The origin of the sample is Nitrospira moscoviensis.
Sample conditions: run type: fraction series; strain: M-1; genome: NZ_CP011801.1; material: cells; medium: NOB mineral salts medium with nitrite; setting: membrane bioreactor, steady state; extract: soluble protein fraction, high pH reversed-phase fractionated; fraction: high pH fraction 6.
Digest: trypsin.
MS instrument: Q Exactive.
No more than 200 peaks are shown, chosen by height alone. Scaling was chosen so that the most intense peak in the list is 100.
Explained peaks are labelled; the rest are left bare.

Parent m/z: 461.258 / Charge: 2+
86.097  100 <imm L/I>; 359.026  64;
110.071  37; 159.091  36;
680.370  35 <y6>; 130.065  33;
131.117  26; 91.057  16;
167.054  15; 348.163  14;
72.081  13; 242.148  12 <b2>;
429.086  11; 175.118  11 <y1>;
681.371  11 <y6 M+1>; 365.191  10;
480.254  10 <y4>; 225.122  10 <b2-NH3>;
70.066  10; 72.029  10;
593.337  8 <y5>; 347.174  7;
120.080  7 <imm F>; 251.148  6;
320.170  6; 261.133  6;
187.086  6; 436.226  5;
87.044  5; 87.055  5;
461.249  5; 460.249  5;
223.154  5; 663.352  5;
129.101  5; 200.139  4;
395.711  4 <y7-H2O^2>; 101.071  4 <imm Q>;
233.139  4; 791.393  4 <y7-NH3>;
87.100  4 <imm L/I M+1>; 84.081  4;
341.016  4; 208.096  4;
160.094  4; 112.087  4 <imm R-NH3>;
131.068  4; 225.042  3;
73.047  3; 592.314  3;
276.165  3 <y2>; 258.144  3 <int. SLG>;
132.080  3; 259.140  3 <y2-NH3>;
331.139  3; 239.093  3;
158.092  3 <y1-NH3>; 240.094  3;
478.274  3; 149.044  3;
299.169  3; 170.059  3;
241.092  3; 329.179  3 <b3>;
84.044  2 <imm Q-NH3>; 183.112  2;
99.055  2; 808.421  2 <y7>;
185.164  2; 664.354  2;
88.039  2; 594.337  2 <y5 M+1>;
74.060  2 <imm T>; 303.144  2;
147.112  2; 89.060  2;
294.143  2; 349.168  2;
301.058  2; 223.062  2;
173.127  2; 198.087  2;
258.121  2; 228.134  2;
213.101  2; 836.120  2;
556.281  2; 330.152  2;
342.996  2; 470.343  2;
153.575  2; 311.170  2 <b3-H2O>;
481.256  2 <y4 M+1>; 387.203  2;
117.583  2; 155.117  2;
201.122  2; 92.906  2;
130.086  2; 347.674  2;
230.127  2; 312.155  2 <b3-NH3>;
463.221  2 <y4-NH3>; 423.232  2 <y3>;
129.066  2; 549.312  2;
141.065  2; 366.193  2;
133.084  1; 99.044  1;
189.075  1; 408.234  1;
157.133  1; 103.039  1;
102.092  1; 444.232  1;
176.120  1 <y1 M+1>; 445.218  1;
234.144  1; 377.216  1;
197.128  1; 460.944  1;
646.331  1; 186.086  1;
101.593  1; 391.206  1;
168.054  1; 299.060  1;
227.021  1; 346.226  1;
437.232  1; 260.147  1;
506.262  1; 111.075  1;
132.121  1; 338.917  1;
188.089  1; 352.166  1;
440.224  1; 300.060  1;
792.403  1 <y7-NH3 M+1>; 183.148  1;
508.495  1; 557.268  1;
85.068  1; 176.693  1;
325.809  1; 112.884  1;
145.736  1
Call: LQSLGFTR (0.99)
Mods: none | Calculated mass: 920.5080 Da | Matched intensity: 32% | Cleavages seen: 7 of 7 | Source protein: Uncharacterized protein (NITMOv2_0635, A0A0K2G7X3) | Protein positions: 72-79 | Order not shown by the fragments: none